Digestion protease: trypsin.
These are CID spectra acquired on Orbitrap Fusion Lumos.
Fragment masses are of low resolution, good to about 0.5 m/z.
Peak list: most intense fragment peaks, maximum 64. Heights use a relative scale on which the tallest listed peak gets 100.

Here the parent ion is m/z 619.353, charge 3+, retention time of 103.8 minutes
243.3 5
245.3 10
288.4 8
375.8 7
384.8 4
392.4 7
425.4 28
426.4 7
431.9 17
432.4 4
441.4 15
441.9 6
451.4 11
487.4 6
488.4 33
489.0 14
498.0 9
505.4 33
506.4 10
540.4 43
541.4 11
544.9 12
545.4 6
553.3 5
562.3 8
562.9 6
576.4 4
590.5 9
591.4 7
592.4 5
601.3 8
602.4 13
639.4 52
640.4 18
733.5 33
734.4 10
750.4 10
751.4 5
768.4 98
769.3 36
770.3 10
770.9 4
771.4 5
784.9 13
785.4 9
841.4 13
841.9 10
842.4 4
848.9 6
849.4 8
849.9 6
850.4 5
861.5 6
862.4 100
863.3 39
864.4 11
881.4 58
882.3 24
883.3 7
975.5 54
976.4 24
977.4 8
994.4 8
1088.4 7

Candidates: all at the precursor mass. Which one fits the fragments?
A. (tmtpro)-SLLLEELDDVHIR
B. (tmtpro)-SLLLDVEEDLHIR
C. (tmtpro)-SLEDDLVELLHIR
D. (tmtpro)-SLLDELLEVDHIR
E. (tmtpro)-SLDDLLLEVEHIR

Select D ((tmtpro)-SLLDELLEVDHIR).

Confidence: 99%
Explained peaks:
mz,ion
288.4,y2+
384.8,y6++
392.4,b1+
425.4,y3+
426.4,y3+ isotope
441.4,y7++
451.4,y11+++
487.4,b2-H2O+
488.4,b6++
498.0,y8++
505.4,b2+
506.4,b2+ isotope
540.4,y4+
541.4,y4+ isotope
544.9,b7++
562.3,y9++
590.5,a3+
639.4,y5+
640.4,y5+ isotope
733.5,b4+
734.4,b4+ isotope
750.4,y6-H2O+
751.4,y6-H2O+ isotope
768.4,y6+
769.3,y6+ isotope
784.9,b11++
841.4,b12++
862.4,b5+
863.3,b5+ isotope
881.4,y7+
882.3,y7+ isotope
975.5,b6+
976.4,b6+ isotope
994.4,y8+